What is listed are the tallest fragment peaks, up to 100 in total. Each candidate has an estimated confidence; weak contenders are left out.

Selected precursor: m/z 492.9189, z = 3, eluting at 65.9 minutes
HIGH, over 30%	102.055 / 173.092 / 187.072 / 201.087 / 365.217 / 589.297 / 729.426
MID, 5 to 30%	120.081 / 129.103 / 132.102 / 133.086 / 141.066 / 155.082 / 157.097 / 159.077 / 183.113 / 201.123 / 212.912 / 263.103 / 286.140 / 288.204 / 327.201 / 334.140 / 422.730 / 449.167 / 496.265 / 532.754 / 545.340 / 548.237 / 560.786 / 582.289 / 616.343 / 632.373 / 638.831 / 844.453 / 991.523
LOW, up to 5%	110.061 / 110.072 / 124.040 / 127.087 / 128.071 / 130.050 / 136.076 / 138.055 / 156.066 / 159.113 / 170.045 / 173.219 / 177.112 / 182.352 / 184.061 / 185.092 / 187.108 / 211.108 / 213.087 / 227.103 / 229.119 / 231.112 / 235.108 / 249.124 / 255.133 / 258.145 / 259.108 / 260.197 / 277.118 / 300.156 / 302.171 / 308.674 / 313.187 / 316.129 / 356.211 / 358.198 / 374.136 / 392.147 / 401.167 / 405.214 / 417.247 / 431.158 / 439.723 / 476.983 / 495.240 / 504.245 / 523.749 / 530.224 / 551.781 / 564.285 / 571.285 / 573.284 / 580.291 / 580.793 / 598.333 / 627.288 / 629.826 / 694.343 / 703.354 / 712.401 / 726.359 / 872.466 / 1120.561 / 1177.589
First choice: AEVGEFDPSKERL (near certain, 99%)
Modifications: none | Molecular formula: C64H101N17O23 | Theoretical neutral mass: 1475.7256 Da | Protein match: Coiled-coil domain-containing protein 106 (CCDC106, Q9BWC9) | Protein positions: 231-243 | Protein's organism: Homo sapiens | Measured neutral mass: 1475.735 Da | Stretches of unproven order: none
Peak labels: imm(E) 102.055, imm(F) 120.081, internal-VG-CO 129.103, y1+ 132.102, internal-VG 157.097, internal-GE-CO 159.077, a2+ 173.092, internal-PS 185.092, internal-GE 187.072, b2+ 201.087, internal-EV-CO 201.123, internal-EV-H2O 211.108, internal-DP 213.087, internal-EV 229.119, internal-FD-CO 235.108, internal-EF-CO 249.124, internal-KE 258.145, internal-EF-H2O 259.108, internal-FD 263.103, internal-EF 277.118, internal-EVG 286.140, y2+ 288.204, b3+ 300.156, internal-PSK 313.187, internal-GEF-H2O 316.129, internal-GEF 334.140, y6-H2O++ 356.211, y6++ 365.217, internal-EFD-H2O 374.136, internal-EFD 392.147, y3+ 417.247, y7++ 422.730, internal-GEFD 449.167, y8++ 496.265, y4+ 545.340, y9-H2O++ 551.781, y9++ 560.786, y10-H2O++ 580.291, y10-H2O++ iso1 580.793, y10++ 589.297, internal-PSKER 598.333, y11-H2O++ 629.826, y5+ 632.373, y11++ 638.831, y12-H2O++ 694.343, y12++ 703.354, y6-NH3+ 712.401, y6+ 729.426, y7+ 844.453, y8+ 991.523, y9+ 1120.561, y10+ 1177.589

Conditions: Organism(s): Homo sapiens. Conditions of this sample: strain: HAP1; material: cultured cells; extract: HLA class I immunopeptides (W6/32 immunoprecipitation). These peptides were analyzed without prior protease digestion. MS2 spectra: HCD, acquired on Q Exactive HF.